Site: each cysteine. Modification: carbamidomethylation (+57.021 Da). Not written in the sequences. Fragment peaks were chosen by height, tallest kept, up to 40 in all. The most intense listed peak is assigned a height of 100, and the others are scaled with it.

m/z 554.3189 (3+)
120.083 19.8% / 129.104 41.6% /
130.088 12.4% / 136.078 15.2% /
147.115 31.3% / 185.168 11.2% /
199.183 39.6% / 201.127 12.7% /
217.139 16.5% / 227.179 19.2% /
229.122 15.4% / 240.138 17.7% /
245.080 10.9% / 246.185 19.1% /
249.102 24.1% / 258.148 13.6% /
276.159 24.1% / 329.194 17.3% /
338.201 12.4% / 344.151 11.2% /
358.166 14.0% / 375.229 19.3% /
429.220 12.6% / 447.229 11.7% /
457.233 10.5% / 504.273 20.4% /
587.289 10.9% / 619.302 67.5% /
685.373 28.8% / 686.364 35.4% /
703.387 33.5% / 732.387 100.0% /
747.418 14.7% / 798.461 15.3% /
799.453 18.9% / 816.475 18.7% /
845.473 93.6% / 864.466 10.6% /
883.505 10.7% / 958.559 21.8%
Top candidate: QKPYSVILLDEVEK
Match confidence: 0.99
Monoisotopic mass: 1659.9083 Da | Mass error: +16.0 ppm | Backbone bonds with an ion: 8 of 13 | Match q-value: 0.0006 | Precursor neutral mass: 1659.935 Da | Order not shown by the fragments: Q1-V6
Marked peaks:
732.387,y6
845.473,y7
619.302,y5
129.104,y1-H2O
199.183,int(IL-CO)
686.364,b6-NH3
703.387,b6
147.115,y1
685.373,b6-H2O
276.159,y2
958.559,y8
504.273,y4
120.083,b2-H2O++
375.229,y3
227.179,int(IL)
799.453,b7-NH3
816.475,b7
240.138,b2-NH3
229.122,int(LD)
798.461,b7-H2O
136.078,imm. Y
358.166,int(LDE)
258.148,y2-H2O
201.127,int(LD-CO)
130.088,y1-NH3
447.229,int(PYSV)
344.151,int(DEV)
245.080,int(DE)
587.289,b5-NH3
457.233,int(LDEV)

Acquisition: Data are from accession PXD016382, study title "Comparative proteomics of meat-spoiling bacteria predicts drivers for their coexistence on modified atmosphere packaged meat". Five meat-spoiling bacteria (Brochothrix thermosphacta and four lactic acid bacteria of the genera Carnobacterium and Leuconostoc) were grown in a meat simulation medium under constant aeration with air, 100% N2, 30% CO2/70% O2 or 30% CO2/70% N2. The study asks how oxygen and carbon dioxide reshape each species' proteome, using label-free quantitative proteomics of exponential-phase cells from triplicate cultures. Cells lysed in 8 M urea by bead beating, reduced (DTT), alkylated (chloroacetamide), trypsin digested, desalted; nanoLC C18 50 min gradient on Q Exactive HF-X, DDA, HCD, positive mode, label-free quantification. The peptides come from proteins digested with trypsin. These are HCD spectra acquired on Q Exactive HF-X.